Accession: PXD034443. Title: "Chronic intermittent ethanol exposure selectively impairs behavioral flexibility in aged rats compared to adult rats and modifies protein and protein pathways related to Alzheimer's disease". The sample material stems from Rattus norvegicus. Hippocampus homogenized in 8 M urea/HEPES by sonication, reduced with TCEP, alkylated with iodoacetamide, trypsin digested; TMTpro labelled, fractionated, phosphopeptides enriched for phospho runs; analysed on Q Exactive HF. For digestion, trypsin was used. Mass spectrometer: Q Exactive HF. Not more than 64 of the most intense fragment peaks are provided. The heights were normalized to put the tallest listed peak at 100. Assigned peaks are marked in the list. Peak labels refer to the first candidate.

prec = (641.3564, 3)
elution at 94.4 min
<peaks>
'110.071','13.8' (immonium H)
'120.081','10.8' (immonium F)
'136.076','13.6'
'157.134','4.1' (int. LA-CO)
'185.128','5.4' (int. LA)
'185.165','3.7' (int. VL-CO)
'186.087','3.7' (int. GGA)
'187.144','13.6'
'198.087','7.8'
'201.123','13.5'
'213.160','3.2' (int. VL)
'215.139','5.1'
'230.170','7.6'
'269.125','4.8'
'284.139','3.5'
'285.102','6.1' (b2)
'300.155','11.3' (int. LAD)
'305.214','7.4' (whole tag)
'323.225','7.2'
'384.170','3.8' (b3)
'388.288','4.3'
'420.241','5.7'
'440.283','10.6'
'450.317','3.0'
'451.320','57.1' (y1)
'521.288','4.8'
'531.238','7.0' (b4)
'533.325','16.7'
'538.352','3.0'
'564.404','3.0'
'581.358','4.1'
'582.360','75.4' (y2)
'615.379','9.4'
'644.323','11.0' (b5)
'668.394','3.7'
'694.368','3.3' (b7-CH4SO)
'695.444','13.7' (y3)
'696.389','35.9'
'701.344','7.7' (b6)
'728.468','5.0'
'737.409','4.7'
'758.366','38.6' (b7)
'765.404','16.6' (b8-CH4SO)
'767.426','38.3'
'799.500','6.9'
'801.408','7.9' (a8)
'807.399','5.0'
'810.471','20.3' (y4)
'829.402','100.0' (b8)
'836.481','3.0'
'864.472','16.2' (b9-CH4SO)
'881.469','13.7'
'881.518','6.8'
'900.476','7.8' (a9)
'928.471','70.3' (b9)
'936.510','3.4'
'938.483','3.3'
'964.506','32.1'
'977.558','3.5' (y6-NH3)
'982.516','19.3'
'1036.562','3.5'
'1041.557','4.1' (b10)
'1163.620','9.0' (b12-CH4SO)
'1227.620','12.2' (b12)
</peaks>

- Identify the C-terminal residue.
  K = lysine.

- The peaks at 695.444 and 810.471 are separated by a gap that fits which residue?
  Here the gap is 115.027, a match for aspartate (D) with its residue mass of 115.027.

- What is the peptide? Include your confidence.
  HM[Oxidation]VFLGGAVLADIMK[TMTpro] (strong)